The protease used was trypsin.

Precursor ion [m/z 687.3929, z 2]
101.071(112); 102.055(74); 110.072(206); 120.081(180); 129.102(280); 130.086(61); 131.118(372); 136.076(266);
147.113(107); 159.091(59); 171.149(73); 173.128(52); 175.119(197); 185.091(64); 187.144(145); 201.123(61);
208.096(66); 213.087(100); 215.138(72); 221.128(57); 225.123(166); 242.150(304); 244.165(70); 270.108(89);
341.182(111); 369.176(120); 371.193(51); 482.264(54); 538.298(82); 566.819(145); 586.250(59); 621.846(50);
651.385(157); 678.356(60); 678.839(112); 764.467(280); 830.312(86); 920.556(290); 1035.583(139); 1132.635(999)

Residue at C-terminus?
Residue: arginine (R).

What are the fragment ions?
175.119 y1, 538.298 y4, 651.385 y5, 764.467 y6, 920.556 y8, 1035.583 y9, 1132.635 y10, 566.819 y10(2+), 242.150 b2, 621.846 y11-H2O(2+), 225.123 b2-NH3, 173.128 int. SI-CO, 185.091 int. PD-CO, 201.123 int. SI, 213.087 int. PD, 270.108 int. PDG, 369.176 int. PDGV, 482.264 int. PDGVI, 101.071 Q immonium, 136.076 Y immonium

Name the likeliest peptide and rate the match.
{"LQPDGVILYSIR": "99%"}

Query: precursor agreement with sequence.
The error is -0.1 ppm relative to the theoretical m/z of 687.3930.